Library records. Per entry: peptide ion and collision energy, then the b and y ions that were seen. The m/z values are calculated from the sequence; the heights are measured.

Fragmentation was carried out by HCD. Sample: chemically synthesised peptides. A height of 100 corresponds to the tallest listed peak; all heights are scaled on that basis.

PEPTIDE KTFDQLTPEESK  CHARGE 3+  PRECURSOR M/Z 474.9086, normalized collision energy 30
[
m/z: 147.113; Int: 3 = y(1)
m/z: 234.145; Int: 9 = y(2)
m/z: 295.145; Int: 31 = y(5)^2
m/z: 310.656; Int: 6 = b(5)^2
m/z: 345.669; Int: 4 = y(6)^2
m/z: 363.187; Int: 10 = y(3)
m/z: 377.218; Int: 3 = b(3)
m/z: 417.721; Int: 16 = b(7)^2
m/z: 492.230; Int: 18 = y(4)
m/z: 589.283; Int: 100 = y(5)
m/z: 620.304; Int: 41 = b(5)
m/z: 690.330; Int: 20 = y(6)
m/z: 733.388; Int: 26 = b(6)
m/z: 803.415; Int: 4 = y(7)
m/z: 834.436; Int: 3 = b(7)
]

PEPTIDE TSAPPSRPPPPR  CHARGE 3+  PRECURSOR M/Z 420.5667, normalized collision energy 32
[
m/z: 175.119; Int: 6 = y(1)
m/z: 189.087; Int: 9 = b(2)
m/z: 282.169; Int: 2 = y(5)^2
m/z: 369.224; Int: 1 = y(3)
m/z: 403.735; Int: 4 = y(7)^2
m/z: 452.262; Int: 63 = y(8)^2
m/z: 466.277; Int: 2 = y(4)
m/z: 500.788; Int: 100 = y(9)^2
m/z: 536.307; Int: 55 = y(10)^2
m/z: 563.330; Int: 19 = y(5)
m/z: 579.823; Int: 33 = y(11)^2
m/z: 903.516; Int: 1 = y(8)
]

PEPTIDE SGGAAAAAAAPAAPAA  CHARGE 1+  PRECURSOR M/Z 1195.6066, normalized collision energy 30
[
m/z: 258.145; Int: 99 = y(3)
m/z: 329.182; Int: 25 = y(4)
m/z: 344.156; Int: 14 = b(5)
m/z: 415.194; Int: 31 = b(6)
m/z: 486.231; Int: 57 = b(7)
m/z: 497.272; Int: 89 = y(6)
m/z: 557.268; Int: 71 = b(8)
m/z: 568.309; Int: 20 = y(7)
m/z: 628.305; Int: 100 = b(9)
m/z: 699.342; Int: 58 = b(10)
m/z: 796.395; Int: 22 = b(11)
m/z: 867.432; Int: 17 = b(12)
m/z: 938.469; Int: 16 = b(13)
]

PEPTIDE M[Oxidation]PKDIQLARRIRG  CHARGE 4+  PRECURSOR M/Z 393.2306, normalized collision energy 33
[
m/z: 251.166; Int: 2 = y(4)^2
m/z: 281.187; Int: 2 = y(7)^3
m/z: 323.874; Int: 5 = y(8)^3
m/z: 345.224; Int: 5 = y(3)
m/z: 361.568; Int: 100 = y(9)^3
m/z: 364.736; Int: 7 = y(6)^2
m/z: 399.911; Int: 99 = y(10)^3
m/z: 421.278; Int: 17 = y(7)^2
m/z: 442.609; Int: 49 = y(11)^3
m/z: 474.960; Int: 66 = y(12)^3
m/z: 485.307; Int: 22 = y(8)^2
m/z: 488.217; Int: 4 = b(4)
m/z: 501.326; Int: 6 = y(4)
m/z: 541.849; Int: 19 = y(9)^2
m/z: 599.362; Int: 37 = y(10)^2
m/z: 663.410; Int: 24 = y(11)^2
]

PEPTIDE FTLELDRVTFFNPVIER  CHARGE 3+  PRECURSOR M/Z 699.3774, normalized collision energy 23
[
m/z: 175.119; Int: 4 = y(1)
m/z: 249.123; Int: 38 = b(2)
m/z: 304.162; Int: 1 = y(2)
m/z: 307.187; Int: 36 = y(5)^2
m/z: 362.207; Int: 1 = b(3)
m/z: 364.208; Int: 14 = y(6)^2
m/z: 417.246; Int: 7 = y(3)
m/z: 437.743; Int: 7 = y(7)^2
m/z: 438.235; Int: 7 = b(7)^2
m/z: 487.769; Int: 7 = b(8)^2
m/z: 491.250; Int: 11 = b(4)
m/z: 511.277; Int: 7 = y(8)^2
m/z: 516.314; Int: 7 = y(4)
m/z: 538.293; Int: 15 = b(9)^2
m/z: 561.801; Int: 1 = y(9)^2
m/z: 604.334; Int: 3 = b(5)
m/z: 611.335; Int: 4 = y(10)^2
m/z: 611.827; Int: 12 = b(10)^2
m/z: 613.367; Int: 95 = y(5)
m/z: 685.361; Int: 14 = b(11)^2
m/z: 689.385; Int: 7 = y(11)^2
m/z: 727.410; Int: 40 = y(6)
m/z: 742.383; Int: 21 = b(12)^2
m/z: 746.899; Int: 19 = y(12)^2
m/z: 803.441; Int: 38 = y(13)^2
m/z: 867.962; Int: 53 = y(14)^2
m/z: 874.478; Int: 19 = y(7)
m/z: 875.462; Int: 14 = b(7)
m/z: 924.504; Int: 100 = y(15)^2
m/z: 974.531; Int: 10 = b(8)
m/z: 975.028; Int: 18 = y(16)^2
m/z: 1021.547; Int: 12 = y(8)
m/z: 1075.578; Int: 14 = b(9)
m/z: 1122.594; Int: 7 = y(9)
m/z: 1222.647; Int: 16 = b(10)
m/z: 1369.715; Int: 7 = b(11)
m/z: 1483.758; Int: 7 = b(12)
]